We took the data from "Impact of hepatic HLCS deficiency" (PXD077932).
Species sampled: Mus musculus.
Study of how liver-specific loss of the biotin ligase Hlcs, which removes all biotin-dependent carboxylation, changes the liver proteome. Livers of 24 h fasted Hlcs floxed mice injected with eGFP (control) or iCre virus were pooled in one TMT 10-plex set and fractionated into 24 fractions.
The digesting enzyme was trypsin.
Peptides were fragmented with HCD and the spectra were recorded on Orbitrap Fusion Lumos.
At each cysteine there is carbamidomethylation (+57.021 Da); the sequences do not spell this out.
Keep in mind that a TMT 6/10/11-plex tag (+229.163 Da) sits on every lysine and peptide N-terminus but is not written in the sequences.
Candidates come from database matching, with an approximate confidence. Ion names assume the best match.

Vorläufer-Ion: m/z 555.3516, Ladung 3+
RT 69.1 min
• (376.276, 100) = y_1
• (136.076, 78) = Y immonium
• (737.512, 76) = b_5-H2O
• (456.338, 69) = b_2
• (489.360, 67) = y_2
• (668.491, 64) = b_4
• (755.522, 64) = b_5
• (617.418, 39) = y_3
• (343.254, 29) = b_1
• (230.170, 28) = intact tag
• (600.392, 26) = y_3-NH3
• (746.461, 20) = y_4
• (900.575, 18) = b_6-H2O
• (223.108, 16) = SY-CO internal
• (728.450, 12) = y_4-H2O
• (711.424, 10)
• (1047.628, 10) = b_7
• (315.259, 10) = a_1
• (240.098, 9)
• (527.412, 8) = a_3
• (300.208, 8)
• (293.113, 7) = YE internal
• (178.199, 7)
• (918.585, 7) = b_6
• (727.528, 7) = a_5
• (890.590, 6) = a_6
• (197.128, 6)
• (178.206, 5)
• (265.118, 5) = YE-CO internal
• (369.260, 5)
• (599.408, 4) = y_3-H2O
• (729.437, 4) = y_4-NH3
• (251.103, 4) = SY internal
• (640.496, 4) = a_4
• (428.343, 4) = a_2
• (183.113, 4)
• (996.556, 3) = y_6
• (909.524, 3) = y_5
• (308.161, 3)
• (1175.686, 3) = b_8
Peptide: ILVLSYEQLK - 99%
PTMs: only the fixed ones
Formula: C73[13C]8H136N14[15N]2O20
Explained intensity: 93%
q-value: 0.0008
Protein match: Sulfotransferase 2A8 (Sult2a8, Q8BGL3)
Residues: 179-188
Observed mass: 1663.033 Da
Termini: one end was not made by the enzyme
Order not fixed by the main ion series: V3-L4